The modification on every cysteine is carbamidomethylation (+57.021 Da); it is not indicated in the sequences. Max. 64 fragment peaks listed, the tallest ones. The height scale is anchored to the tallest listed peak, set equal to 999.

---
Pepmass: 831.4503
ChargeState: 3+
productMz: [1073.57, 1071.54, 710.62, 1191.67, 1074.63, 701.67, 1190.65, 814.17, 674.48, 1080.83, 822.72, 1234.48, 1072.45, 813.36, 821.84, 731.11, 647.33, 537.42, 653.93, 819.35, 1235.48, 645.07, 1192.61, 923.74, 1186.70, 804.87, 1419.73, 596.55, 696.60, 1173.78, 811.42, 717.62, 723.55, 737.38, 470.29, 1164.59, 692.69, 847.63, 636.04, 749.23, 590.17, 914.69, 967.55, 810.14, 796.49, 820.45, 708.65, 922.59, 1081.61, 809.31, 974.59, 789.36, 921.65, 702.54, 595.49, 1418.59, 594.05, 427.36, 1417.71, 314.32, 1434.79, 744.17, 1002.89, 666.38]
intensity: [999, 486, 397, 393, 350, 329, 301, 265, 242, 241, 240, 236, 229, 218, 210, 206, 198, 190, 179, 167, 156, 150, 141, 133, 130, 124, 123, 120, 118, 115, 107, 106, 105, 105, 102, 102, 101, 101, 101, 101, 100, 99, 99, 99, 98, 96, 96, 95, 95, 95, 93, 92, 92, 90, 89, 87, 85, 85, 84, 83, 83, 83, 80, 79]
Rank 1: QIHDGIVLNSTQLPESISQVSVK (0.90)
Modified residues: none; Molecular formula: C108H182N30O37; Monoisotopic mass: 2491.3282 Da; Matched intensity: 42%; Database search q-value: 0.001; Neutral mass: 2491.329 Da; Residues the ladder does not order: Q1-L8, N9-S10, P14-E15, S16-I17, S18-V20, S21-K23
What each peak is:
- y10, 1073.57
- b20-18^2, 1071.54
- b13^2, 710.62
- y10+i, 1074.63
- b13-18^2, 701.67
- b20^2, 1080.83
- y6, 647.33
- y10^2, 537.42
- b12^2, 653.93
- b12-18^2, 645.07
- b17^2, 923.74
- y11, 1186.70
- b13, 1419.73
- b22^2 or y22-18^2, 1173.78
- y8, 847.63
- b11^2, 590.17
- y13^2, 708.65
- y15^2, 809.31
- y11^2, 594.05

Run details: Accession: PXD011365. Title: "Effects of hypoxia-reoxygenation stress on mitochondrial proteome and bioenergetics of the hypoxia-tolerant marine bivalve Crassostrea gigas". Biological source: Magallana gigas. Sample details: material: gill mitochondria; extract: phosphoprotein-enriched mitochondrial proteins. Proteins were proteolysed with trypsin. Expect fragment mass errors of up to 0.5 m/z.